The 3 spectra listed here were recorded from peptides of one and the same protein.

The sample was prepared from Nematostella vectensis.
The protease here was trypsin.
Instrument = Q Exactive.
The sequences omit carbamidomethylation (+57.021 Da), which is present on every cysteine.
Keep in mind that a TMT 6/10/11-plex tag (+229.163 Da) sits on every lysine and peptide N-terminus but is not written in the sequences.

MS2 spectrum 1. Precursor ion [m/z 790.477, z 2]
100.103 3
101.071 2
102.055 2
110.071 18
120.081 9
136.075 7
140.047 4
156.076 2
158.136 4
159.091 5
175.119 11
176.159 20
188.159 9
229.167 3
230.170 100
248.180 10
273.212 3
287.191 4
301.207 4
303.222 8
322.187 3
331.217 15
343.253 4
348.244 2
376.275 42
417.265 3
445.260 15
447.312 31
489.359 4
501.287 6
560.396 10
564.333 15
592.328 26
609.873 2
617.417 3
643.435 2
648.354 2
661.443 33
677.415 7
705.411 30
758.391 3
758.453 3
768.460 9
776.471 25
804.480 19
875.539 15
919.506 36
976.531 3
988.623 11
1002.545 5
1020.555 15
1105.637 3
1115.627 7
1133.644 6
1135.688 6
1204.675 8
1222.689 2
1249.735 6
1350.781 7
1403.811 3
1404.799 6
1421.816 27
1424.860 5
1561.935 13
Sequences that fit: {"TNFLVDTIAK": "firm, 99%"}
Marked peaks: 376.275 is y1 +K | 447.312 is y2 +A | 560.396 is y3 +I | 661.443 is y4 +T | 776.471 is y5 +D | 875.539 is y6 +V | 988.623 is y7 +L | 1135.688 is y8 +F | 1249.735 is y9 +N | 331.217 is b1 +T | 445.260 is b2 +N | 592.328 is b3 +F | 705.411 is b4 +L | 804.480 is b5 +V | 919.506 is b6 +D | 1020.555 is b7 +T | 1133.644 is b8 +I | 1204.675 is b9 +A | 643.435 is y4-H2O | 758.453 is y5-H2O | 1002.545 is b7-H2O | 1115.627 is b8-H2O | 303.222 is a1 | 417.265 is a2 | 564.333 is a3 | 677.415 is a4 | 1105.637 is a8 | 120.081 is imm F | 230.170 is intact tag

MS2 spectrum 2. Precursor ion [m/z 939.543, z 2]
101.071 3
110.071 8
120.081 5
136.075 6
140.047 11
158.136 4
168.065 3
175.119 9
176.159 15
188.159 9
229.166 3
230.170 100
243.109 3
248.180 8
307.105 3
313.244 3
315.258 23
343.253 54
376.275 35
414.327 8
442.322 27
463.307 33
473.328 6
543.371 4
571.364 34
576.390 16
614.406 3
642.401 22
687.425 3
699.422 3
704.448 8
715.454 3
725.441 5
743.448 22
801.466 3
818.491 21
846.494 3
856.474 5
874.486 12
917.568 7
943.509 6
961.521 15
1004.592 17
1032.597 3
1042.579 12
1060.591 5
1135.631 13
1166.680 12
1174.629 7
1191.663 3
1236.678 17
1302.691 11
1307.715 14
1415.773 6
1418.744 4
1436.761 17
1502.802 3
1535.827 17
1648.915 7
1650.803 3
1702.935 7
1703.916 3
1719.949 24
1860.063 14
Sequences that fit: {"LVEATMSVNQLSK": "firm, 99%"}
Marked peaks: 376.275 is y1 +K | 463.307 is y2 +S | 576.390 is y3 +L | 704.448 is y4 +Q | 818.491 is y5 +N | 917.568 is y6 +V | 1004.592 is y7 +S | 1135.631 is y8 +M | 1236.678 is y9 +T | 1307.715 is y10 +A | 1436.761 is y11 +E | 1535.827 is y12 +V | 343.253 is b1 +L | 442.322 is b2 +V | 571.364 is b3 +E | 642.401 is b4 +A | 743.448 is b5 +T | 874.486 is b6 +M | 961.521 is b7 +S | 1060.591 is b8 +V | 1174.629 is b9 +N | 1302.691 is b10 +Q | 1415.773 is b11 +L | 1502.802 is b12 +S | 687.425 is y4-NH3 | 801.466 is y5-NH3 | 1418.744 is y11-H2O | 725.441 is b5-H2O | 856.474 is b6-H2O | 943.509 is b7-H2O | 1042.579 is b8-H2O | 315.258 is a1 | 414.327 is a2 | 543.371 is a3 | 614.406 is a4 | 715.454 is a5 | 846.494 is a6 | 1032.597 is a8 | 243.109 is int(NQ) | 101.071 is imm Q | 230.170 is intact tag

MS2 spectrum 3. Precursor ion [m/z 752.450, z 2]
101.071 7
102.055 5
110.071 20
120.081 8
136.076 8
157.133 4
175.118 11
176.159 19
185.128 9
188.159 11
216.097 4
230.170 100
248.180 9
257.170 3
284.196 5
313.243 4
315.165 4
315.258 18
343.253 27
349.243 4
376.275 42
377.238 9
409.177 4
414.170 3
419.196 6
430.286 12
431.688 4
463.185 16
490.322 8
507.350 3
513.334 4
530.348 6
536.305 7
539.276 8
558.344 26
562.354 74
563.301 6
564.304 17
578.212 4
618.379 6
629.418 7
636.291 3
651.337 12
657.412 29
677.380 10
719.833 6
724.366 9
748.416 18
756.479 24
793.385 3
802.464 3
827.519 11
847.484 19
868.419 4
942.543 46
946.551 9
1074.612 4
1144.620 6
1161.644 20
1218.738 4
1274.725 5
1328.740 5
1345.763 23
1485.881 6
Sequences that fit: {"LSQVVADWK": "firm, 99%"}
Marked peaks: 376.275 is y1 +K | 562.354 is y2 +W | 677.380 is y3 +D | 748.416 is y4 +A | 847.484 is y5 +V | 946.551 is y6 +V | 1074.612 is y7 +Q | 1161.644 is y8 +S | 343.253 is b1 +L | 430.286 is b2 +S | 558.344 is b3 +Q | 657.412 is b4 +V | 756.479 is b5 +V | 827.519 is b6 +A | 942.543 is b7 +D | 1144.620 is y8-NH3 | 315.258 is a1 | 530.348 is a3 | 629.418 is a4 | 216.097 is int(SQ) | 315.165 is int(SQV) | 101.071 is imm Q | 230.170 is intact tag

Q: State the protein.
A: AAA+ ATPase domain-containing protein (NEMVEDRAFT_v1g135061, A7SWB3).